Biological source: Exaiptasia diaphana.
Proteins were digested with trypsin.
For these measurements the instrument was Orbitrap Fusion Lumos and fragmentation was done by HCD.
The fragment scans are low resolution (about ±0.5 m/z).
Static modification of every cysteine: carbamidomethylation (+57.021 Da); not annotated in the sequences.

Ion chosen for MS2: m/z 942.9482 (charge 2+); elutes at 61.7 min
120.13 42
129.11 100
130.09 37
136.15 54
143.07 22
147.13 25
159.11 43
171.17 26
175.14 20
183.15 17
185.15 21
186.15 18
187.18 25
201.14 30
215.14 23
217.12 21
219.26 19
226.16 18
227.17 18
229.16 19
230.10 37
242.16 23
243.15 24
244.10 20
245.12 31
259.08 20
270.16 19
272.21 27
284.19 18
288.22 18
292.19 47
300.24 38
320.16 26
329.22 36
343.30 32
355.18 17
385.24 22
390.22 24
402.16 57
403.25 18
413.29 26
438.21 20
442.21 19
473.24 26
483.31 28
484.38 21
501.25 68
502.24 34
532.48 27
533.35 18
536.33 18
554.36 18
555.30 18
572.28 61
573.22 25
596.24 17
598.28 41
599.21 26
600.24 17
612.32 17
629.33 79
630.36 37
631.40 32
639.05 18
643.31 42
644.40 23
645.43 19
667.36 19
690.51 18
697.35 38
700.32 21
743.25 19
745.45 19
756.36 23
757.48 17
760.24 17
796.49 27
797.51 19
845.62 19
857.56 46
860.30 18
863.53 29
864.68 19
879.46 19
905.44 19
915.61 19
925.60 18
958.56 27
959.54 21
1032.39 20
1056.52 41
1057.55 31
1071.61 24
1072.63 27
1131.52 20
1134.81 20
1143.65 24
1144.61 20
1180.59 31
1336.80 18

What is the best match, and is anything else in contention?
IGIELTDSPYVVCCMK
Certainty: 99%
Other contenders: none found

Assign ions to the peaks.
* 129.11 = y_1-18
* 136.15 = imm(Y)
* 143.07 = a_2
* 147.13 = y_1
* 171.17 = b_2
* 284.19 = b_3
* 385.24 = a_4
* 413.29 = b_4
* 438.21 = y_3
* 572.28 = y_9^2
* 598.28 = y_4
* 697.35 = y_5
* 796.49 = y_6
* 1056.52 = y_8
* 1057.55 = y_8+i
* 1071.61 = b_10-18
* 1143.65 = y_9
* 1144.61 = y_9+i

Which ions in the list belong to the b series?
b2, b3 and b4.

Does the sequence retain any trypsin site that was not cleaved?
None.

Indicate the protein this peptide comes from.
phosphoenolpyruvate carboxykinase (GTP) (A0A913X244), residues 177 to 192 (shared; other genes: 1).